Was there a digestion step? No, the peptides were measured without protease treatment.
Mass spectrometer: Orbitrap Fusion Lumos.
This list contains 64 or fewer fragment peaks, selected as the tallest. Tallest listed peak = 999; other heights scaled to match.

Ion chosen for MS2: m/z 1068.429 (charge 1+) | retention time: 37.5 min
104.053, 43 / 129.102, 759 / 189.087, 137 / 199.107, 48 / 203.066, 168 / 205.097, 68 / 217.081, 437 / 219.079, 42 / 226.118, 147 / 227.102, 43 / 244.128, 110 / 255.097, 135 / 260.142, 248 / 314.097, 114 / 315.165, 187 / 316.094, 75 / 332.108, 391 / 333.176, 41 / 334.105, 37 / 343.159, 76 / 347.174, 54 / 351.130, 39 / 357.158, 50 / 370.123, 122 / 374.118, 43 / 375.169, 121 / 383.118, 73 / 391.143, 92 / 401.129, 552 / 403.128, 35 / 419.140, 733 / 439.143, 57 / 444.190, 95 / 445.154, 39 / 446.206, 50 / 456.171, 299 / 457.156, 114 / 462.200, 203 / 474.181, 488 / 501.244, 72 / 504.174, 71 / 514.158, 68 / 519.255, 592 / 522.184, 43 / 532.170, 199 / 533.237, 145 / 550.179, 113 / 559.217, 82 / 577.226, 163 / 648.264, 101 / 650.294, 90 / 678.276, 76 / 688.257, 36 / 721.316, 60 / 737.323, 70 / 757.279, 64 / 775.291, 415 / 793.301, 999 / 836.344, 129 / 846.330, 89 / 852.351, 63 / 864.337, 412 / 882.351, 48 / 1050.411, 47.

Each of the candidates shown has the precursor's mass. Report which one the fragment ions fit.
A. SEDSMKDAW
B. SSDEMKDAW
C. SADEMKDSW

Final answer: A, SEDSMKDAW.

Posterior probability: 99%
Fragment assignments: y1 = 205.097, y4 = 519.255, y5 = 650.294, y6 = 737.323, y7 = 852.351, b2 = 217.081, b3 = 332.108, b4 = 419.140, b5 = 550.179, b6 = 678.276, b7 = 793.301, b8 = 864.337, y4-H2O = 501.244, b4-H2O = 401.129, b5-H2O = 532.170, b7-H2O = 775.291, b8-H2O = 846.330, a2 = 189.087, a4 = 391.143, a5 = 522.184, a8 = 836.344, parent-H2O = 1050.411, internal-DS = 203.066, internal-SM = 219.079, internal-KD = 244.128, internal-MK = 260.142, internal-KDA = 315.165, internal-DSM-H2O = 316.094, internal-DSM = 334.105, internal-SMK = 347.174, internal-MKD = 375.169, internal-MKDA = 446.206, internal-DSMK = 462.200, immonium M = 104.053